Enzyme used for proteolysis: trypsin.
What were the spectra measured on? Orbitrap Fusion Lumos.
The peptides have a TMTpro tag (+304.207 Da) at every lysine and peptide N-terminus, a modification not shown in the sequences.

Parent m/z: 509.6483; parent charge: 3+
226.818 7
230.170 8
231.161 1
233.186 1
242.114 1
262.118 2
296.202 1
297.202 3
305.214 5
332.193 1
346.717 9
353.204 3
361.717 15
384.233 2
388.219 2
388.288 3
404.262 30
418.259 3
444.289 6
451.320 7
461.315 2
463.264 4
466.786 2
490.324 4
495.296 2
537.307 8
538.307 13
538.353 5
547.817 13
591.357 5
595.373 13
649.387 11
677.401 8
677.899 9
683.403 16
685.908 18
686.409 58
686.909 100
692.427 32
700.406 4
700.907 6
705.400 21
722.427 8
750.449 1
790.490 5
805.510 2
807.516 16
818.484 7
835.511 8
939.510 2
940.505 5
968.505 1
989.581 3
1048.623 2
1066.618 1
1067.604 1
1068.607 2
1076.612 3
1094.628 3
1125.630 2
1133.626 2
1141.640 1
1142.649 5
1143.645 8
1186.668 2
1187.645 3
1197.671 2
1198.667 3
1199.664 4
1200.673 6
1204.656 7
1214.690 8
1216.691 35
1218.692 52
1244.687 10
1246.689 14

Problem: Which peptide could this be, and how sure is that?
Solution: RFNIPGSK 99%

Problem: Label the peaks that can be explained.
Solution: {"y1": 451.320, "y2": 538.353, "y3": 595.373, "y4": 692.427, "y4++": 346.717, "y5": 805.510, "y7": 1066.618, "b1": 461.315, "b1++": 231.161, "b3": 722.427, "b3++": 361.717, "b4": 835.511, "b4++": 418.259, "b5++": 466.786, "b6": 989.581, "b6++": 495.296, "b7": 1076.612, "b2-NH3": 591.357, "b3-NH3": 705.400, "b3-NH3++": 353.204, "b4-NH3": 818.484, "a4": 807.516, "a7": 1048.623, "PGS internal": 242.114, "whole tag": 305.214}

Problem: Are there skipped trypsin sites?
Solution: Total missed: 1 (after R1).

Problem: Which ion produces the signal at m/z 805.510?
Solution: The ion at m/z 805.510 is y5, corresponding to the last 5 residues (IPGSK), charge 1+.

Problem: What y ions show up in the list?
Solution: y1, y2, y3, y4, y5 and y7.

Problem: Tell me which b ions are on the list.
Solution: b1, b3, b4, b5, b6 and b7.